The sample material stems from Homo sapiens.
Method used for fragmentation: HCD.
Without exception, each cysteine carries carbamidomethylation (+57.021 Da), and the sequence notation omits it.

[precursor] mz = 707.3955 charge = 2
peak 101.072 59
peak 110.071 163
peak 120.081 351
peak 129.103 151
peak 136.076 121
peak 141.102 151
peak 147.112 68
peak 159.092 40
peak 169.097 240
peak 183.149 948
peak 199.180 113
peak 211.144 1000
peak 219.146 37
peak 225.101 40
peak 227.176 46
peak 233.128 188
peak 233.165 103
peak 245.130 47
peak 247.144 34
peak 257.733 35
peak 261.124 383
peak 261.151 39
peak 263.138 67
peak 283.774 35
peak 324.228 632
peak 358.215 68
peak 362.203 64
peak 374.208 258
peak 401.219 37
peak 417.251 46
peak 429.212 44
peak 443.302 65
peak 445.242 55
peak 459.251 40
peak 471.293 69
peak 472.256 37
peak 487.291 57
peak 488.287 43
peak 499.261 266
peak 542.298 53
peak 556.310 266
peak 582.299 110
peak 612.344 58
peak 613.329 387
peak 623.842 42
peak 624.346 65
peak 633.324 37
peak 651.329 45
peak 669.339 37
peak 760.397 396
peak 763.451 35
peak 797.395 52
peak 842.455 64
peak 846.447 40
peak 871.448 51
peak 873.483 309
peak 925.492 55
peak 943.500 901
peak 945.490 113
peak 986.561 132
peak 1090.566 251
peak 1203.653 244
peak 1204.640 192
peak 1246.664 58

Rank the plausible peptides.
  PILFPSFIHSQK: 0.99

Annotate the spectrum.
211.144: b2 | 183.149: a2 | 943.500: y8 | 324.228: b3 | 120.081: Imm-F | 499.261: y4 | 1090.566: y9 | 1203.653: y10 | 110.071: Imm-H | 129.103: y1-H2O | 199.180: int. IL-CO | 582.299: int. PSFIH | 471.293: b4 | 358.215: int. LFP | 147.112: y1 | 443.302: a4 | 362.203: y3 | 101.072: Imm-Q | 612.344: y5 | 445.242: int. LFPS | 925.492: y8-H2O | 245.130: int. FP | 227.176: int. IL | 846.447: y7 | 472.256: y8²⁺ | 669.339: int. PSFIHS
Probably mixed in: PAPYIIFGPPGTGK (2+, m/z 707.89): 169.097: b2 | 429.212: b4 | 542.298: b5 | 556.310: y6 | 613.329: y7 | 760.397: y8 | 873.483: y9 | 986.561: y10